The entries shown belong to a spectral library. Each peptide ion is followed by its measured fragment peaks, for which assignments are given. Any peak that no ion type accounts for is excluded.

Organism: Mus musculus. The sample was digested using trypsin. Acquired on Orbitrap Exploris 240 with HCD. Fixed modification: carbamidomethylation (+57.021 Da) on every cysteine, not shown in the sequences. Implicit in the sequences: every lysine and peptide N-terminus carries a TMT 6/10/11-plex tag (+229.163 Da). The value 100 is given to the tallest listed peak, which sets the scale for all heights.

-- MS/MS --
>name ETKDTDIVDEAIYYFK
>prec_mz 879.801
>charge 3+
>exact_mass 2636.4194
ProductMz | Height | label
--- | --- | ---
136.07 | 25 | imm. Y
230.17 | 40 | whole tag
376.27 | 35 | y1
466.77 | 23 | b4^2+
574.81 | 100 | b6^2+
680.88 | 36 | b8^2+
738.39 | 75 | b9^2+
802.91 | 92 | b10^2+
838.43 | 40 | b11^2+
849.46 | 68 | y4
Conf.: 99%

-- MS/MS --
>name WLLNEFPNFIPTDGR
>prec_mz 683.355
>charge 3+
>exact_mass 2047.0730
ProductMz | Height | label
--- | --- | ---
120.08 | 100 | imm. F
158.09 | 6 | y1-NH3
175.12 | 7 | y1
184.10 | 6 | int. PN-CO
212.10 | 53 | int. PN
226.08 | 7 | int. NE-H2O
230.17 | 17 | whole tag
232.14 | 74 | y2
244.09 | 6 | int. NE
314.13 | 4 | int. PTD
330.14 | 4 | y3-NH3
359.17 | 37 | int. FPN
388.25 | 9 | a1
416.24 | 38 | b1
448.21 | 4 | y4
501.33 | 6 | a2
527.25 | 6 | y5-H2O
528.23 | 19 | y5-NH3
529.33 | 65 | b2
545.26 | 80 | y5
642.41 | 53 | b3
658.34 | 19 | y6
728.45 | 8 | a4
756.45 | 60 | b4
805.41 | 19 | y7
857.49 | 25 | a5
885.49 | 67 | b5
919.45 | 11 | y8
1004.56 | 10 | a6
1016.50 | 31 | y9
1032.55 | 19 | b6
Conf.: 99%

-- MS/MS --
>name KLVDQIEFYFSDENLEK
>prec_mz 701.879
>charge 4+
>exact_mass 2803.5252
ProductMz | Height | label
--- | --- | ---
120.08 | 54 | imm. F
136.07 | 29 | imm. Y
230.17 | 17 | whole tag
244.09 | 4 | int. DQ
245.07 | 4 | int. DE
283.14 | 5 | int. FY-CO
311.13 | 4 | int. FY
376.27 | 33 | y1
457.80 | 26 | b4^2+
487.30 | 5 | y2-H2O
505.31 | 53 | y2
521.83 | 38 | b5^2+
578.37 | 28 | b6^2+
618.39 | 18 | y3
642.89 | 100 | b7^2+
715.41 | 4 | y4-NH3
716.42 | 47 | b8^2+
732.43 | 10 | y4
797.95 | 13 | b9^2+
914.59 | 6 | b4
1042.64 | 5 | b5
1284.77 | 4 | b7
Conf.: 99%

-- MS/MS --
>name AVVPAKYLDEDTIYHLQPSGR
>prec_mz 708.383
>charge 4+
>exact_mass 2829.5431
ProductMz | Height | label
--- | --- | ---
110.07 | 100 | imm. H
136.07 | 53 | imm. Y
175.12 | 9 | y1
223.15 | 7 | int. HL-CO
230.17 | 23 | whole tag
251.15 | 7 | int. HL
301.13 | 14 | int. YH
301.20 | 15 | b1
397.71 | 14 | y7^2+
399.19 | 13 | y4-NH3
400.27 | 30 | b2
414.21 | 7 | int. IYH
416.22 | 52 | y4
479.24 | 6 | y8^2+
499.34 | 45 | b3
512.84 | 37 | b6^2+
526.27 | 13 | y5-H2O
527.25 | 16 | y5-NH3
544.28 | 34 | y5
594.37 | 26 | b7^2+
650.91 | 24 | b8^2+
657.36 | 83 | y6
772.94 | 14 | b10^2+
794.41 | 46 | y7
830.46 | 70 | b11^2+
871.98 | 28 | b12-H2O^2+
880.98 | 55 | b12^2+
917.51 | 7 | int. PAKYLD
928.52 | 6 | b13-H2O^2+
929.02 | 11 | b13-NH3^2+
937.52 | 21 | b13^2+
957.47 | 31 | y8
1019.05 | 8 | b14^2+
Conf.: 99%

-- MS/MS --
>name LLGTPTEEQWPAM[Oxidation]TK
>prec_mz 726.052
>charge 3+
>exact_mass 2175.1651
ProductMz | Height | label
--- | --- | ---
141.10 | 13 | int. PA-CO
159.09 | 90 | imm. W
169.09 | 14 | int. PA
230.17 | 23 | whole tag
315.25 | 6 | a1
343.25 | 16 | b1
364.72 | 7 | y5-CH4SO^2+
376.27 | 22 | y1
396.72 | 16 | y5^2+
456.33 | 16 | b2
457.19 | 6 | int. PTEE
477.32 | 29 | y2
513.35 | 22 | b3
560.35 | 28 | y3-CH4SO
586.40 | 19 | a4
596.39 | 9 | b4-H2O
614.40 | 84 | b4
624.35 | 15 | y3
631.39 | 27 | y4-CH4SO
695.38 | 16 | y4
728.44 | 100 | y5-CH4SO
792.44 | 43 | y5
794.49 | 10 | b6-H2O
812.49 | 18 | b6
913.54 | 7 | a7
914.51 | 7 | y6-CH4SO
941.53 | 27 | b7
1042.58 | 7 | a8
1070.57 | 27 | b8
1170.64 | 9 | a9
1198.63 | 25 | b9
Conf.: 99%